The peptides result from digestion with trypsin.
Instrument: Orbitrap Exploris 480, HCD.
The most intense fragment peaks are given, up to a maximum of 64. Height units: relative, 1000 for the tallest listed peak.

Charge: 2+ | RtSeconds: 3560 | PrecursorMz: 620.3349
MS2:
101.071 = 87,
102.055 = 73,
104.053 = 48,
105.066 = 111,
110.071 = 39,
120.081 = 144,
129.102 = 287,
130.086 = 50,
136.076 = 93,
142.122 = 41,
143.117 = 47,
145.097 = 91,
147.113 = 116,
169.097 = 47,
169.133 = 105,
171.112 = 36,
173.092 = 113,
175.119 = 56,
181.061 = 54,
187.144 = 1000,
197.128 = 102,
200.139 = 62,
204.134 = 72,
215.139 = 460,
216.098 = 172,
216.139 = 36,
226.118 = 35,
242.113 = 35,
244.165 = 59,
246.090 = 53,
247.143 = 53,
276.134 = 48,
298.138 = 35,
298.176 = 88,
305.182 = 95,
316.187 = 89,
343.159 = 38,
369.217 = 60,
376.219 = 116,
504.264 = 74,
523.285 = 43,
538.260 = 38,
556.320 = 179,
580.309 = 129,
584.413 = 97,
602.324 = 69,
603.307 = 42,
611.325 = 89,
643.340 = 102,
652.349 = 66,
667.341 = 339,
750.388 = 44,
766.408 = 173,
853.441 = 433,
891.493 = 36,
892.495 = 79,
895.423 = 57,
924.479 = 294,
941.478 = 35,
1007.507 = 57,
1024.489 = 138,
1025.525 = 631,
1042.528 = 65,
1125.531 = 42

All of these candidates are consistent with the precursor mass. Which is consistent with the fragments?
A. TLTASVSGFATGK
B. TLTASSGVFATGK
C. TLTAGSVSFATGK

Choose A, TLTASVSGFATGK.

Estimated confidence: 0.99
Labelled peaks: 147.11 [y1], 204.13 [y2], 305.18 [y3], 376.22 [y4], 523.29 [y5], 580.31 [y6], 667.34 [y7], 766.41 [y8], 853.44 [y9], 924.48 [y10], 1025.53 [y11], 215.14 [b2], 316.19 [b3], 129.10 [y1-H2O], 130.09 [y1-NH3], 1007.51 [y11-H2O], 504.26 [y11-H2O 2+], 197.13 [b2-H2O], 298.18 [b3-H2O], 369.22 [b4-H2O], 187.14 [a2], 611.33 [prec-H2O 2+], 145.10 [int. TA-CO], 173.09 [int. TA], 276.13 [int. GFA], 120.08 [F immonium]